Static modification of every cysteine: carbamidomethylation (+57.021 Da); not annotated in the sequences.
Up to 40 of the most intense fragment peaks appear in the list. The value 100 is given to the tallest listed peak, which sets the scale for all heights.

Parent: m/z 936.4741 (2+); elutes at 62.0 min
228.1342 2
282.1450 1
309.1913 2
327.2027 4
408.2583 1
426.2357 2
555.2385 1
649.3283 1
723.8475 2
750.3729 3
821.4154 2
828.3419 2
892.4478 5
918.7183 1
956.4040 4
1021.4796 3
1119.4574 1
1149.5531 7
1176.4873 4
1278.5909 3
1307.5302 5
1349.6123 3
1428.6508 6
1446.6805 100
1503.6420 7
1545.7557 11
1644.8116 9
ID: QVVVPAEQEAATAASTSGR - very strong
Modifications: none
Molecular formula: C77H130N24O30
Monoisotopic mass: 1870.9385 Da
Precursor mass error: -2.6 ppm
Explained intensity: 85%
Protein: Serine aminopeptidase S33 domain-containing protein (CHLRE_17g718600v5, A0A2K3CQ50)
Residues: 128-146
Protein's organism: Chlamydomonas reinhardtii
Stretches of unproven order: Q1-V2, A13-R19
Peaks accounted for:
228.1342: b2
309.1913: b3-H2O
327.2027: b3
408.2583: b4-H2O
555.2385: int. PAEQE
649.3283: y7
723.8475: y15++
750.3729: y8
821.4154: y9
892.4478: y10
1021.4796: y11
1149.5531: y12
1278.5909: y13
1349.6123: y14
1428.6508: y15-H2O
1446.6805: y15
1545.7557: y16
1644.8116: y17

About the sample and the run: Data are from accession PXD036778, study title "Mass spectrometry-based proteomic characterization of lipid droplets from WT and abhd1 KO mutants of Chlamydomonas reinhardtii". The sample analysed here came from Chlamydomonas reinhardtii. The sample: material: isolated lipid droplets; treatment: nitrogen starvation; genotype: wild type. Cleavage enzyme: trypsin. The instrument used was Q Exactive HF.